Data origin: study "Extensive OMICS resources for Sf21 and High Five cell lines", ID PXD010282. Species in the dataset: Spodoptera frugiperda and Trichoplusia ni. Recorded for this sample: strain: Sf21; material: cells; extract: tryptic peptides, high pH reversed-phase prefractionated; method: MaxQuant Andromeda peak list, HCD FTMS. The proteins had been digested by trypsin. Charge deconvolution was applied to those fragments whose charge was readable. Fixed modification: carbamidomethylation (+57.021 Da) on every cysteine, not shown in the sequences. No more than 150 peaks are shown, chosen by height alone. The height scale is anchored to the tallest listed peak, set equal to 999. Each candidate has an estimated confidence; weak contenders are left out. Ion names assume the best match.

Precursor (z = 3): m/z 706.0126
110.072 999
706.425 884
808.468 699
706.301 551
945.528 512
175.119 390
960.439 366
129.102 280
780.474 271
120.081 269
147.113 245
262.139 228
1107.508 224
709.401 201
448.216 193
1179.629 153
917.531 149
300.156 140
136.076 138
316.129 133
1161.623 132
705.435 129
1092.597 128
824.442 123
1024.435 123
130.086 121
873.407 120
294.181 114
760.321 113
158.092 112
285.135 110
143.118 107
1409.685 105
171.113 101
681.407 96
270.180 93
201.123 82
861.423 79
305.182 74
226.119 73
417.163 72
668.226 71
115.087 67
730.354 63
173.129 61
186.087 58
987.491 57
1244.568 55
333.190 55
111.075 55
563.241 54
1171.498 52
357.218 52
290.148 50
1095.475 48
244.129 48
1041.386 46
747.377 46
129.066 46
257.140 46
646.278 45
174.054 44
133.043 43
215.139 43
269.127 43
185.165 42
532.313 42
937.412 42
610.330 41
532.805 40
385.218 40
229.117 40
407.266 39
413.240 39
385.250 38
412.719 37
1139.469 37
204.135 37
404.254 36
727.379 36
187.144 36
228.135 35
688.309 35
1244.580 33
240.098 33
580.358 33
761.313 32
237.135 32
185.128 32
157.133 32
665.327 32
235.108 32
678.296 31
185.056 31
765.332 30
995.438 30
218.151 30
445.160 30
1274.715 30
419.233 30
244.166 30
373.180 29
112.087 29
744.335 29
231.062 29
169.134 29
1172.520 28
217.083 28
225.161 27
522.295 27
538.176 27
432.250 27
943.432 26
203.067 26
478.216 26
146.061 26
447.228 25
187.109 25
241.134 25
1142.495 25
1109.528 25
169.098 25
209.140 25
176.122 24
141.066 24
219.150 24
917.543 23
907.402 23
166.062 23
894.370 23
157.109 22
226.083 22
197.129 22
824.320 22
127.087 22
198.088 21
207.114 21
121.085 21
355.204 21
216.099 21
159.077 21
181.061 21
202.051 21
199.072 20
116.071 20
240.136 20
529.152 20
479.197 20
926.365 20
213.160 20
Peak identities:
| m/z | ion |
|---|---|
| 175.119 | y1 |
| 290.148 | y2 |
| 448.216 | y4 |
| 563.241 | y5 |
| 824.320 | y7 |
| 937.412 | y8 |
| 1024.435 | y9 |
| 1171.498 | y10 |
| 229.117 | b2 |
| 385.218 | b3 |
| 610.330 | b6 |
| 709.401 | b7 |
| 355.204 | b7++ |
| 808.468 | b8 |
| 945.528 | b9 |
| 1092.597 | b10 |
| 1179.629 | b11 |
| 157.109 | y1-H2O |
| 158.092 | y1-NH3 |
| 216.099 | y4-NH3++ |
| 760.321 | y7-CH4SO |
| 873.407 | y8-CH4SO |
| 960.439 | y9-CH4SO |
| 1107.508 | y10-CH4SO |
| 1244.568 | y11-CH4SO |
| 646.278 | y11-NH3++ |
| 1161.623 | b11-H2O |
| 1274.715 | b12-H2O |
| 861.423 | b16-H2O++ |
| 201.123 | a2 |
| 681.407 | a7 |
| 780.474 | a8 |
| 917.531 | a9 |
| 129.066 | internal AG |
| 141.066 | internal AS-H2O |
| 159.077 | internal AS |
| 169.098 | internal PA |
| 185.056 | internal SD-H2O |
| 203.067 | internal SD |
| 207.114 | internal FS-CO |
| 209.140 | internal VH-CO |
| 226.119 | internal PAG |
| 228.135 | internal LN |
| 235.108 | internal FS |
| 237.135 | internal VH |
| 257.140 | internal HF-CO |
| 285.135 | internal HF |
| 110.072 | H immonium |
| 112.087 | R-NH3 immonium |
| 120.081 | F immonium |
| 111.075 | H immonium iso1 |
| 121.085 | F immonium iso1 |
| 176.122 | y1 iso1 |
| 761.313 | y7-CH4SO iso1 |
| 1172.520 | y10 iso1 |
Candidates, best first:
* IDRPAGVVHFSLNM(ox)DASDR | secure, 99%
Elemental formula: C89H142N28O30S | Calculated monoisotopic mass: 2115.0167 Da | Matched intensity: 52% | Cleavages seen: 13 of 18 | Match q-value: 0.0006 | Measured neutral mass: 2115.016 Da